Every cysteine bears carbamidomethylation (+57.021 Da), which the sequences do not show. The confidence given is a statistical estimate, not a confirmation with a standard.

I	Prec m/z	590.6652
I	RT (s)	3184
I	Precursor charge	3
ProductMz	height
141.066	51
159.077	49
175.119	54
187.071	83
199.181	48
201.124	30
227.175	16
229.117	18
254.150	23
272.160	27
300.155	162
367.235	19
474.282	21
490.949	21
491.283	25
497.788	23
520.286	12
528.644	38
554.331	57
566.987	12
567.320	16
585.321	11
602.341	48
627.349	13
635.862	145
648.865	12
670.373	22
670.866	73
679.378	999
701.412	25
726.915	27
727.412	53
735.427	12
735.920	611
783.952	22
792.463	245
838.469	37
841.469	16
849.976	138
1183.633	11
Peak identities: y1 175.119, y3 474.282, y4 602.341, y5 701.412, y6 838.469, y7 2+ 497.788, y8 2+ 554.331, y9 2+ 635.862, y10 2+ 679.378, y11 2+ 735.920, y11 3+ 490.949, y12 2+ 792.463, y12 3+ 528.644, y13 2+ 849.976, y13 3+ 566.987, b2 187.071, b3 300.155, y4-NH3 585.321, y9-NH3 2+ 627.349, y10-H2O 2+ 670.373, y10-NH3 2+ 670.866, y11-H2O 2+ 726.915, y11-NH3 2+ 727.412, y12-NH3 2+ 783.952, y13-NH3 2+ 841.469, a2 159.077, a3 272.160, internal LL-CO 199.181, internal LS 201.124, internal LL 227.175, internal DL 229.117, internal SYLR 520.286, y11 3+ 13C 491.283, y13 3+ 13C 567.320
Matches:
1. ADLLSYLRHVQWLR, probability 99%
PTMs: none
Mass error: +0.1 ppm
Backbone bonds with an ion: 12 of 13
Observed mass: 1768.974 Da

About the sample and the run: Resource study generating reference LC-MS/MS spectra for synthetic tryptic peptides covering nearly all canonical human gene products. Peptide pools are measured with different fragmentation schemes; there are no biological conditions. Sample details: run type: standard. Ions fragmented via HCD. The peptides are synthetic standards.